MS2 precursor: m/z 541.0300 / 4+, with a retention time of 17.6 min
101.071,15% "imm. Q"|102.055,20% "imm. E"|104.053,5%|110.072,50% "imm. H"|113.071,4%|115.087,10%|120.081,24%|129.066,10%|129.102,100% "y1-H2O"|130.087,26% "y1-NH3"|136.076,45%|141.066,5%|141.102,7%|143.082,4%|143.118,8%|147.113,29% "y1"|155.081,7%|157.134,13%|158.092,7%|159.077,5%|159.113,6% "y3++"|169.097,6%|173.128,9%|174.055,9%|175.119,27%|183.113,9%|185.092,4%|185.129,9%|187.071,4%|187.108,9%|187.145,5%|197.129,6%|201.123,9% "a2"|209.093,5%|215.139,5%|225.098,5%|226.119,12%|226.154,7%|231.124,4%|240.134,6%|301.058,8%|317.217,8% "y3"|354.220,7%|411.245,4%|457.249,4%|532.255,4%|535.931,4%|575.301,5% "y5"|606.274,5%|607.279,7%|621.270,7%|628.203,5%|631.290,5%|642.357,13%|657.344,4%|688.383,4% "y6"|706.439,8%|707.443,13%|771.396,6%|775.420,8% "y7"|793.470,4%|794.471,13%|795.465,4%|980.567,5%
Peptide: IN(deam)KHNNQQALSHSIEEGLK, less likely; alternatively INKHN(deam)NQQALSHSIEEGLK, less likely; alternatively INKHNN(deam)QQALSHSIEEGLK, less likely; alternatively INKHNNQQ(deam)ALSHSIEEGLK, less likely
The fragments leave the site open.

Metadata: This one is from Homo sapiens. The proteins had been digested by trypsin. The fragments were produced by HCD.